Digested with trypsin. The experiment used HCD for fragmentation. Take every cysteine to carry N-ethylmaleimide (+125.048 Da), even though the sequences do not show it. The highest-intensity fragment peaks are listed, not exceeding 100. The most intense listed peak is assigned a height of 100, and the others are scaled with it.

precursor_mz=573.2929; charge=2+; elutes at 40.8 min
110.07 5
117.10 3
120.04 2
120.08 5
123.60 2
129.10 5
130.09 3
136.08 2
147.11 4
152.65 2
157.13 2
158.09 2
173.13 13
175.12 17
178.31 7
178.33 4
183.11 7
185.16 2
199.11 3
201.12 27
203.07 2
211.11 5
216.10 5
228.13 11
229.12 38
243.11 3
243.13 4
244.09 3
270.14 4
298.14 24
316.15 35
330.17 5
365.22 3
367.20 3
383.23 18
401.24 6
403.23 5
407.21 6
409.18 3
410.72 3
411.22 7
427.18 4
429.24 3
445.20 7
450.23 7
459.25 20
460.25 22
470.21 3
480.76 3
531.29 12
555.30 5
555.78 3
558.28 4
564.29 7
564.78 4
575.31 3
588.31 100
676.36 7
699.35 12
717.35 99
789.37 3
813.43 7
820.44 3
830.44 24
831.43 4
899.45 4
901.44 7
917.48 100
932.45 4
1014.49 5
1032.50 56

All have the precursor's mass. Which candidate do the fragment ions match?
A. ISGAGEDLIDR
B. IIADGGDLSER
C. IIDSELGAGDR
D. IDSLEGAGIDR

Answer: D, IDSLEGAGIDR. Series b and y, matched ions: 4 for A, 2 for B, 6 for C and 13 for D.

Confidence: 99%
Peak labels: 158.09 y1-NH3+, 175.12 y1+, 201.12 a2+, 203.07 int DS, 211.11 b2-H2O+, 229.12 b2+, 243.13 int LE, 298.14 b3-H2O+, 316.15 b3+, 330.17 int SLE, 401.24 a4+, 403.23 y3+, 407.21 y8-NH3++, 411.22 b4-H2O+, 429.24 b4+, 445.20 int DSLE, 450.23 y9-H2O++, 460.25 y4+, 531.29 y5+, 558.28 b5+, 564.29 parent-H2O++, 564.78 parent-NH3++, 588.31 y6+, 699.35 y7-H2O+, 717.35 y7+, 830.44 y8+, 899.45 y9-H2O+, 917.48 y9+, 1014.49 y10-H2O+, 1032.50 y10+